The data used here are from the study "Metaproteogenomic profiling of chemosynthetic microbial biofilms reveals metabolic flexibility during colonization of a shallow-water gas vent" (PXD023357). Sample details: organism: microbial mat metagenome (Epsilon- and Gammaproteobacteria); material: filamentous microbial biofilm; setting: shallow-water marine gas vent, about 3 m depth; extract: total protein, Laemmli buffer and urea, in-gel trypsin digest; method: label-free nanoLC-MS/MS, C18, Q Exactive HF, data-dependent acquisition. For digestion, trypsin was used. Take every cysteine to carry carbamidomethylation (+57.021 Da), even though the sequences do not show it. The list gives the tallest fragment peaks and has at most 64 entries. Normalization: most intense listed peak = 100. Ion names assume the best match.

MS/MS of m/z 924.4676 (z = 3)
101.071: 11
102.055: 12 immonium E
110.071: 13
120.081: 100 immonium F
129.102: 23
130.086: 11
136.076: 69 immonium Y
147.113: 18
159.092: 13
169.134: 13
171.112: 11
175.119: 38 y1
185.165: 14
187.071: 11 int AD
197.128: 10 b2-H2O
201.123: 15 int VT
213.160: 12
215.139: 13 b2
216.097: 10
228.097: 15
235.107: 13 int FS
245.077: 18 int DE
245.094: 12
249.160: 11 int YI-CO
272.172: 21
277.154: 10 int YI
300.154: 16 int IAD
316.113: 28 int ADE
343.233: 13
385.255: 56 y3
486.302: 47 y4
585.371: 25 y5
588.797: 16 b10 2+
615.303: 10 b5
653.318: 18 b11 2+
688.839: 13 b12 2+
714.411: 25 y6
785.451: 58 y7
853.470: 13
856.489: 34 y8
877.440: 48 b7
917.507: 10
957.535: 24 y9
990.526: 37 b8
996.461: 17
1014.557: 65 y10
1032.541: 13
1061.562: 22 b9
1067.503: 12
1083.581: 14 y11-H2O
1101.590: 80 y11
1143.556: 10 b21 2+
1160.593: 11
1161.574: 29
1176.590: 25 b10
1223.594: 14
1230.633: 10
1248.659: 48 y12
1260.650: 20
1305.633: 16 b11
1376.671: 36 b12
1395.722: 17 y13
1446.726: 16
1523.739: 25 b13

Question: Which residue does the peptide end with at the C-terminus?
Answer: That is arginine (R).

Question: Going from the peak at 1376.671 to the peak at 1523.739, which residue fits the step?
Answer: Here the gap is 147.068, a match for phenylalanine (F) with its residue mass of 147.068.

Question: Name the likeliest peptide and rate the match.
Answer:
1. ITRDEVYIADEAFFSGTAAEVTPIR (0.99)

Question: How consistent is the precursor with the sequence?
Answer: Computed m/z 924.4677, giving -0.1 ppm error.

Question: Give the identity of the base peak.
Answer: The peak at m/z 120.081 belongs to immonium F, i.e. the immonium ion of phenylalanine.

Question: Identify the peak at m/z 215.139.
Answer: The peak at m/z 215.139 is the ion b2, which here means the first 2 residues (IT), charge 1+.